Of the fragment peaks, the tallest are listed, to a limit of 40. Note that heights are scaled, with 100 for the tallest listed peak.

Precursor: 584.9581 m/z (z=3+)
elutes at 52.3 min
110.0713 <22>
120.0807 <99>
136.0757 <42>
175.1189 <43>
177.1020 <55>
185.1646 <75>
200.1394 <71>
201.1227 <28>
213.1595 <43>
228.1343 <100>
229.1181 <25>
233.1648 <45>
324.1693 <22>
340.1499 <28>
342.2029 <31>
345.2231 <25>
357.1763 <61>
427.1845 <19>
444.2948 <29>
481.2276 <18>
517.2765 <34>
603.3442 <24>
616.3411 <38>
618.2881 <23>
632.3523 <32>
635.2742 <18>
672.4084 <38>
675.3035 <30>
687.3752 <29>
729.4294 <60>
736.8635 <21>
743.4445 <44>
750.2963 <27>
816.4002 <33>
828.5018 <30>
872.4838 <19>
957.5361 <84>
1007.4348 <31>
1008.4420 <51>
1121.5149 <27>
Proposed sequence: AHAPGVVLADFGPC[Carbamidomethyl]WR
ID confidence: probable
Modified residues: carbamidomethylation on C14 | Formula: C80H117N23O20S | Precursor error: -2.3 ppm | Protein match: Cytochrome P450 2F2-like (LOC118315598, A0A8D3AQW5) | Stretches of unproven order: A1-V7, A9-F11, P13-W15
Assignments:
175.1189	y1
618.2881	y4
675.3035	y5
1008.4420	y8
1121.5149	y9
632.3523	b7
110.0713	imm(H)
120.0807	imm(F)
Likely also present: LVEVLVNLDR [z=2] - b2 213.1595, b3 342.2029, y4 517.2765, y5 616.3411, y6 729.4294, y8 957.5361

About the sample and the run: Material from Scophthalmus maximus was analysed. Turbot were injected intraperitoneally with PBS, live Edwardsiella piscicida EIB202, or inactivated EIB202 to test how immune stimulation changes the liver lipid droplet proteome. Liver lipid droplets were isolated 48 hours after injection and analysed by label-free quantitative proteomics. Sample conditions: material: liver lipid droplets; time: 48 hours post-injection; treatment: PBS injection (control). Enzyme: trypsin. Peptides were fragmented with HCD and the spectra were recorded on Q Exactive HF.